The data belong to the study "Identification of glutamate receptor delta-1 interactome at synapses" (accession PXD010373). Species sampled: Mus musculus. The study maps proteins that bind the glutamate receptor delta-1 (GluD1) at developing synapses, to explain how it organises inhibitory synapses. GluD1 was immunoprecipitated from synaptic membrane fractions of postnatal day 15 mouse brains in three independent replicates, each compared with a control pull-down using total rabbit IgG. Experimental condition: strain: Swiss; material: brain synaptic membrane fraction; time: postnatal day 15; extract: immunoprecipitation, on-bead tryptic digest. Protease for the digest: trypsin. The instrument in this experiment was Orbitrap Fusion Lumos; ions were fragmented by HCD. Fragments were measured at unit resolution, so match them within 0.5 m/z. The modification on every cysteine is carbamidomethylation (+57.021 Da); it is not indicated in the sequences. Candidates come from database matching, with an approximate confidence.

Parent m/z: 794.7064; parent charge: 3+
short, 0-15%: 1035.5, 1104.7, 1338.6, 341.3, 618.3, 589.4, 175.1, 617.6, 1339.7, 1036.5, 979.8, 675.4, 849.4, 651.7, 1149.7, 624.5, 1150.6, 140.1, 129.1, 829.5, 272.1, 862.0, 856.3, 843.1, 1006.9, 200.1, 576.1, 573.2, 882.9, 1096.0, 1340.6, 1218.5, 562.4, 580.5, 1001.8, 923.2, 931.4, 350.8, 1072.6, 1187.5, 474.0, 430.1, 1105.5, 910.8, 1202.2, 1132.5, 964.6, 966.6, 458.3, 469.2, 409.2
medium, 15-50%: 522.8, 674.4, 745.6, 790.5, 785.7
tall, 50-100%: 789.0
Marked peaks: 175.1 -> y1 +R; 849.4 -> y7; 1035.5 -> y9 +GE; 1338.6 -> y12 +TSD; 522.8 -> b8^2+; 573.2 -> b9^2+ +T; 674.4 -> b11^2+ +SD; 1104.7 -> b19^2+; 745.6 -> y19-H2O^3+ or y6-NH3; 789.0 -> precursor-H2O^3+; 1036.5 -> y9 isotope; 1339.7 -> y12 isotope
Peptide call: ERREEQTDTSDGESVTHHIR
P(correct): 90%
Also possible: nothing close
Chemical formula: C94H152N34O39 | Monoisotopic mass: 2381.0956 Da | Mass error: +0.7 ppm | Share of listed intensity explained: 61% | Cleavages seen: 5 of 19 | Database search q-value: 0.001 | Species: Mus musculus | Neutral mass: 2381.097 Da | Residues whose order the peaks leave open: E1-D8, S10-D11, G12-E13, S14-I19